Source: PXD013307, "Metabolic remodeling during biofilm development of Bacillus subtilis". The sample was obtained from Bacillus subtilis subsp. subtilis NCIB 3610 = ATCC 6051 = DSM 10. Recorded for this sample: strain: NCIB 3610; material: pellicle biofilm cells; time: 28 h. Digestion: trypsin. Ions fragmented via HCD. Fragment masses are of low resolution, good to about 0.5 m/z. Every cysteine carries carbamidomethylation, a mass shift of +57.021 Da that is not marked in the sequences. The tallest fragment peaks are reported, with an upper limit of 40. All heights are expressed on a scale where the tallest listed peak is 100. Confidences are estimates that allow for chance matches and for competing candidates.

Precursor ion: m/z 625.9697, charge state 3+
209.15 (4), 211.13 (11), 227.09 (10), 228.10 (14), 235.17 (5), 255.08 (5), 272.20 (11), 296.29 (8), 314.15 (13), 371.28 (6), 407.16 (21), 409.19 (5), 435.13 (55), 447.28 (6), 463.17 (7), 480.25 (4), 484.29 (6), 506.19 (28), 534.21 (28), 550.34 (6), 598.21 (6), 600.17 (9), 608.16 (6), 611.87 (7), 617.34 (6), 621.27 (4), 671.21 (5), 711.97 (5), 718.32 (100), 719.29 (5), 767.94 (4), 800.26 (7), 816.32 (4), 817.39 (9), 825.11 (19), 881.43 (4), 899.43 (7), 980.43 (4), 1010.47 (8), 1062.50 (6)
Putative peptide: VQPESICYVEAHGTGTK
ID confidence: confident
Modifications: only the fixed ones | Intensity explained: 22% | Backbone bonds with an ion: 9 of 16 | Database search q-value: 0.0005 | Measured neutral mass: 1874.887 Da | Residues the ladder does not order: V1-Q2, P3-E4, S5-I6, G13-K17
What each peak is:
211.13: b2-NH3
228.10: b2
463.17: y5
480.25: b8-H2O²⁺
600.17: y6
611.87: y11²⁺
671.21: y7
711.97: y13²⁺
800.26: y8
825.11: y15²⁺
881.43: y9-H2O
899.43: y9
1062.50: y10